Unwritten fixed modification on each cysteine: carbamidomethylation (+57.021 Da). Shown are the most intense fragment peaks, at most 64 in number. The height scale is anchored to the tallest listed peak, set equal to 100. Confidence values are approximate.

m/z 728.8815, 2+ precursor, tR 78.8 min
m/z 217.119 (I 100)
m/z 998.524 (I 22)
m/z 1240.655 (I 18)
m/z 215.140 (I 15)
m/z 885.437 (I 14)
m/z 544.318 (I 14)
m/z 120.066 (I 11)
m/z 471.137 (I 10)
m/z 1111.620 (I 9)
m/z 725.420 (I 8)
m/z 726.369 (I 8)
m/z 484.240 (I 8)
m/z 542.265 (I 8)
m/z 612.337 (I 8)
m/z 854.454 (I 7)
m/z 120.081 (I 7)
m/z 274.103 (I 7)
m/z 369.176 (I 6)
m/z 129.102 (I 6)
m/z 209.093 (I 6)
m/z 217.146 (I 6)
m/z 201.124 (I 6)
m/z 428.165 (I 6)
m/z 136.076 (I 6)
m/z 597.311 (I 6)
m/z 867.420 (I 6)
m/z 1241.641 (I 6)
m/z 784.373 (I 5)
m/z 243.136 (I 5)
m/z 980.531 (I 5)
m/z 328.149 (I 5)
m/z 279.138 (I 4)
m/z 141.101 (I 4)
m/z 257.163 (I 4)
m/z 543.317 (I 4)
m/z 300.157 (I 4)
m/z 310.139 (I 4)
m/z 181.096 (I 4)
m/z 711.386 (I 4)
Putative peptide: DGTLKPGDTIIEPT - 0.99
Modified residues: none
Monoisotopic mass: 1455.7457 Da
Cleavages seen: 8 of 13
Organism: Danio rerio
Precursor neutral mass: 1455.748 Da
Stretches of unproven order: D1-T3, L4-P6, G7-D8
Peaks accounted for: {"120.066": "y1", "217.119": "y2", "274.103": "b3", "612.337": "b6", "784.373": "b8", "885.437": "b9", "998.524": "b10", "1111.620": "b11", "1240.655": "b12", "328.149": "y3-H2O", "369.176": "b4-H2O", "867.420": "b9-H2O", "215.140": "int TL", "243.136": "int IE", "484.240": "int PGDTI"}

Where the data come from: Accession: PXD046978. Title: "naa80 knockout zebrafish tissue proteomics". The biological source of the sample is Danio rerio. Experimental condition: material: gut; genotype: wild type. The peptides come from proteins digested with trypsin. Run on Orbitrap Exploris 480, fragmented with HCD.